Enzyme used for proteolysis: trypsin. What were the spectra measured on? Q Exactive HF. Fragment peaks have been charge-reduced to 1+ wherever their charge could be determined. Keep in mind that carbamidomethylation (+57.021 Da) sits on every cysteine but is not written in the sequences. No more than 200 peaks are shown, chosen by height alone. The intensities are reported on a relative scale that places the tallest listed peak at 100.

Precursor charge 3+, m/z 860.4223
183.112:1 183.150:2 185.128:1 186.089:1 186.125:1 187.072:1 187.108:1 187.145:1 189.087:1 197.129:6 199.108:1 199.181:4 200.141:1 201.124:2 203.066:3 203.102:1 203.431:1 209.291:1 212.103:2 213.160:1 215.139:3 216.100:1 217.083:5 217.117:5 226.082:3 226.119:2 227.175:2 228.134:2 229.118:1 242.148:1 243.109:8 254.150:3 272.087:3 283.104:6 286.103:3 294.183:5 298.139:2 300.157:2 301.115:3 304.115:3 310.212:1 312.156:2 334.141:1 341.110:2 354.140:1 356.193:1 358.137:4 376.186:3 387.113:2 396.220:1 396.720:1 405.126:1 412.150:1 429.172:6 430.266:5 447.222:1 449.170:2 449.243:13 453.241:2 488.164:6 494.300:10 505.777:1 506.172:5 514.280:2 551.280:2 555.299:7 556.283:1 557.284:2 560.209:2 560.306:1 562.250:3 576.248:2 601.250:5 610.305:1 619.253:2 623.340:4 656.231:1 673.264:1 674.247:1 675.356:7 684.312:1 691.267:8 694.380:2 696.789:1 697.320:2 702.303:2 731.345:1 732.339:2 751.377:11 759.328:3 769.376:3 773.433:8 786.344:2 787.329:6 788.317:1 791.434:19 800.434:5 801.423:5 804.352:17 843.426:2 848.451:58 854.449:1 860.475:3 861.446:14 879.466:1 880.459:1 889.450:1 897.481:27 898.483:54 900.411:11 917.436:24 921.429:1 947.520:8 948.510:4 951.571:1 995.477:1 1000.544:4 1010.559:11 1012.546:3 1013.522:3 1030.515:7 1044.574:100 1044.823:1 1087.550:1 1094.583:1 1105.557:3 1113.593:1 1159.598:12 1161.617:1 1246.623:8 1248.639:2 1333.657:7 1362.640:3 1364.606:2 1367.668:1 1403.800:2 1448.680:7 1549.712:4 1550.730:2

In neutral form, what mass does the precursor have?
Using (m/z − 1.00728) × 3, the mass is 2578.245 Da.

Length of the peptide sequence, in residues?
24 residues in total.

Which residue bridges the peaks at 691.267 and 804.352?
Gap of 113.085 observed, consistent with residue mass 113.084 for leucine or isoleucine (L/I).

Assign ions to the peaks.
294.18  y2 +FK
494.30  y4 +SL
623.34  y5 +E
694.38  y6 +A
791.43  y7 +P
396.22  y7++
848.45  y8 +G
947.52  y9 +V
1044.57  y10 +P
1159.60  y11 +D
1246.62  y12 +S
1333.66  y13 +S
1448.68  y14 +D
1549.71  y15 +T
243.11  b2 +NQ
358.14  b3 +D
429.17  b4 +A
576.25  b5 +F
691.27  b6 +D
804.35  b7 +I
917.44  b8 +I
1030.52  b9 +I
773.43  y7-H2O
514.28  y10-NH3++
879.47  y17-H2O++
226.08  b2-NH3
341.11  b3-NH3
412.15  b4-NH3
673.26  b6-H2O
674.25  b6-NH3
786.34  b7-H2O
787.33  b7-NH3
900.41  b8-NH3
183.11  int. SL-H2O
187.07  int. DA
187.15  int. IT-CO
189.09  int. TD-CO
197.13  int. PV
199.18  int. II-CO
201.12  int. SL
203.07  int. DS
215.14  int. IT
217.08  int. TD
226.12  int. GPA
227.18  int. II
229.12  int. DI
254.15  int. PVG
286.10  int. TDS-H2O
298.14  int. PAE
304.12  int. TDS
312.16  int. DPV
334.14  int. DAF
376.19  int. FDI
405.13  int. DSSD
447.22  int. AFDI
449.17  int. DAFD
551.28  int. PVGPAE

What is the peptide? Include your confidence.
NQDAFDIIITDSSDPVGPAESLFK
Probability: 0.99

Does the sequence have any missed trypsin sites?
No missed sites.